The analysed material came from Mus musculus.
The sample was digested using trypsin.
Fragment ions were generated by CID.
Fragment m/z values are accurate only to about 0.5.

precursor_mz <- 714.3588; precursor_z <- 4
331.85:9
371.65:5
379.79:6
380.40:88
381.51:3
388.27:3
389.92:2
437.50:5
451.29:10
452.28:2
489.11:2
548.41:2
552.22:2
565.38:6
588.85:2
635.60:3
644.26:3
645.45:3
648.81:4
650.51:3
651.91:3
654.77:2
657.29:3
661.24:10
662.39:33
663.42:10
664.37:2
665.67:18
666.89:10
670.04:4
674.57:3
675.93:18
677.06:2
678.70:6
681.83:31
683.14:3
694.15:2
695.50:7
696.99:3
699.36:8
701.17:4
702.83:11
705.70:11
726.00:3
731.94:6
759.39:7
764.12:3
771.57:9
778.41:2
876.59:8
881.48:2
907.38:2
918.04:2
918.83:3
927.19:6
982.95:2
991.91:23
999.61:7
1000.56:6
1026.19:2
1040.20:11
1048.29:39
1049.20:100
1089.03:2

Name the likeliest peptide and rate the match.
[+304.2071]-QEESES[+79.9663]PVDRPLTENPPNK[+304.2071] - high, 98%

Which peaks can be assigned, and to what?
380.40: y(4)^2+ | 1048.29: b(16)-H3PO4^2+ or b(15)^2+ | 662.39: y(3) | 991.91: b(14)^2+ | 451.29: y(1) | 771.57: b(10)^2+ | 331.85: y(3)^2+ | 876.59: b(12)^2+ | 999.61: b(15)-H3PO4^2+ | 759.39: y(4) | 565.38: y(2) | 778.41: b(4) | 907.38: b(5) | 452.28: y(1) iso1